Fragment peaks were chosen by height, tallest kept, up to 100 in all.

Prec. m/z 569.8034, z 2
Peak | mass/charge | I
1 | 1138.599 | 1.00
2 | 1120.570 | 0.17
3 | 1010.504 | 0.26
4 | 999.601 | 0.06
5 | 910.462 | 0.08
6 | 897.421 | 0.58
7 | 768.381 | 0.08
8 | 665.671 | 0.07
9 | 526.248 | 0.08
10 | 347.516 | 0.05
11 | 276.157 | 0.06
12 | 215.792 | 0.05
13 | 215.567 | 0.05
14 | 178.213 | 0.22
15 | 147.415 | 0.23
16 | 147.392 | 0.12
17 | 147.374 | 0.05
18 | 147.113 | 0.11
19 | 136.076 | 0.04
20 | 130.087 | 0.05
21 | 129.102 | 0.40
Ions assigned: 129.102 is y1-18, 130.087 is y1-17, 136.076 is immonium Y, 147.113 is y1, 276.157 is y2, 526.248 is y4, 768.381 is y6, 897.421 is y7, 1010.504 is y8, 1138.599 is parent
Suggested sequence: KIEELSYEK, 98%
Modified residues: none; Molecular formula: C51H83N11O18; Precursor mass error: +0.4 ppm; Intensity explained: 70%; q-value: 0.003; Source protein: Protein lava lamp-like (LOC113508037, A0A7E5X0V2); Organism: Trichoplusia ni; Measured neutral mass: 1137.592 Da

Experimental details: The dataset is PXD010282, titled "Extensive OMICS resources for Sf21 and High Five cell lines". Species in the dataset: Spodoptera frugiperda and Trichoplusia ni. The sample was digested using trypsin. Peaks come from MaxQuant's processed lists, in which most multiply charged fragments are given as 1+.